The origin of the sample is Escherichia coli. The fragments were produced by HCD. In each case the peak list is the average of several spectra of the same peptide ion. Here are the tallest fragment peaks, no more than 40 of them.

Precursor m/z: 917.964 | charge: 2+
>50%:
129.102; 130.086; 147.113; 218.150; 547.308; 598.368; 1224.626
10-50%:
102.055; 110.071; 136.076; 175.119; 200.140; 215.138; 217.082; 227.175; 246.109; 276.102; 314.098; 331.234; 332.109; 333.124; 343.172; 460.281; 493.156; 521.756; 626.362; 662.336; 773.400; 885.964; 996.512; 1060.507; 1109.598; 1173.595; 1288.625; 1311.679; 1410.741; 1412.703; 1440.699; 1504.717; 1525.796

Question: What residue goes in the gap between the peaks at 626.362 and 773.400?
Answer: A residue mass of 147.035, that of methionine (M) with oxidation, matches the observed gap of 147.038.

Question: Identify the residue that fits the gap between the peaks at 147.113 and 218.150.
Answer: Here the gap is 71.037, a match for alanine (A) with its residue mass of 71.037.

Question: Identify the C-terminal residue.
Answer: The residue is lysine (K).

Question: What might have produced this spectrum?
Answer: RGELGIM(+15.99)GTELN(+0.98)SELAK (confidence 0.99)

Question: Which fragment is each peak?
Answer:
imm E: 102.055
y1-18: 129.102
y1-17: 130.086
y1: 147.113
y2-18: 200.140
internal-SE: 217.082
y2: 218.150
internal-N(+0.98)SE-18: 314.098
y3: 331.234
internal-N(+0.98)SE: 332.109
b3: 343.172
y4: 460.281
b10-18^2: 521.756
y5: 547.308
a6: 598.368
b6: 626.362
y6: 662.336
b7: 773.400
prec-64^2: 885.964
b10-64: 996.512
b10: 1060.507
b11-64: 1109.598
b11: 1173.595
b12-64: 1224.626
b12: 1288.625
b14-64: 1440.699